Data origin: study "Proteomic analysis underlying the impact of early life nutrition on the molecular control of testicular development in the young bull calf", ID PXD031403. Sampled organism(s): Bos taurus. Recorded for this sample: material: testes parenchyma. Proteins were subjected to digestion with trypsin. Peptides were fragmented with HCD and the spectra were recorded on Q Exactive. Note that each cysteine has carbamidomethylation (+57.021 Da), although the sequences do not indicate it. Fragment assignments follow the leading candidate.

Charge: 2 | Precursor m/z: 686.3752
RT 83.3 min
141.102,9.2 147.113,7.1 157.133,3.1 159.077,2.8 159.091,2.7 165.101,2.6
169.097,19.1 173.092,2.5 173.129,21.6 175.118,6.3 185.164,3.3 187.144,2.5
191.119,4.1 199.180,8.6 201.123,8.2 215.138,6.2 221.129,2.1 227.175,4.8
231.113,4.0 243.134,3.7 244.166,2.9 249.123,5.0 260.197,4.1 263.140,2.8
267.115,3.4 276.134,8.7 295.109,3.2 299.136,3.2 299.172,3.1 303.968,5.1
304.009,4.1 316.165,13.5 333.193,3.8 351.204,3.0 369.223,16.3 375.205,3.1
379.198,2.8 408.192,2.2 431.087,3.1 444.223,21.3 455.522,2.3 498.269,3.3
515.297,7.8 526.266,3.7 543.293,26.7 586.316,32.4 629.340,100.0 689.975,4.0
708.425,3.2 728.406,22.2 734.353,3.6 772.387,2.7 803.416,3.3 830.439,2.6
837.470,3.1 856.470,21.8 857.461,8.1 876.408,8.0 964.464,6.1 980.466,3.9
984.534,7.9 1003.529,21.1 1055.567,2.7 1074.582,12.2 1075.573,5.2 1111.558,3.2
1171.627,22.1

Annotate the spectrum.
175.118 (y1 +R), 369.223 (y3 +PP), 629.340 (y5 +PY), 728.406 (y6 +V), 856.470 (y7 +Q), 1074.582 (y9 +AF), 1171.627 (y10 +P), 586.316 (y10^2), 201.123 (b2 +SL), 1003.529 (b9), 351.204 (b4-H2O), 498.269 (b5-H2O), 173.129 (a2), 141.102 (int. PA-CO), 169.097 (int. PA), 276.134 (int. FQ), 316.165 (int. PAF), 375.205 (int. FQV), 444.223 (int. PAFQ), 543.293 (int. PAFQV)

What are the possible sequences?
SLPAFQVPYPPR (confidence 0.99)